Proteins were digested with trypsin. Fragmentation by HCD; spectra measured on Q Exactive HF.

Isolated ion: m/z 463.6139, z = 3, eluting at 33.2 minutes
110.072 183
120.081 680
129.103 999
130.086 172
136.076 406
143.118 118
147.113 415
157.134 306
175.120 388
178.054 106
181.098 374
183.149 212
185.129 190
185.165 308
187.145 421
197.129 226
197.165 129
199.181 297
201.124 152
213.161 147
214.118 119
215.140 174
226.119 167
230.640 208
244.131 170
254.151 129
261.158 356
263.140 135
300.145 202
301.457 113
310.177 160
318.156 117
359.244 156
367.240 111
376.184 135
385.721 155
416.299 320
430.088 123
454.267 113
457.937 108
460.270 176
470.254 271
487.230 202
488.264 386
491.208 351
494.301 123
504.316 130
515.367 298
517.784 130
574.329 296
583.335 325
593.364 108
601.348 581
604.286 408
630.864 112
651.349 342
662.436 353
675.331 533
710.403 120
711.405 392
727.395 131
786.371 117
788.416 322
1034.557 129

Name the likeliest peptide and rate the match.
1) KIIDEQFVLKR - 99%

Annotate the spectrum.
y1 = 175.12, y3 = 416.30, y4 = 515.37, y5 = 662.44, y7++ = 460.27, y8 = 1034.56, y8++ = 517.78, y9++ = 574.33, y10++ = 630.86, b6 = 727.40, parent-NH3+++ = 457.94, Imm-F = 120.08

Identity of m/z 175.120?
m/z 175.120 is labelled y1, which refers to the last residue (R), charge 1+.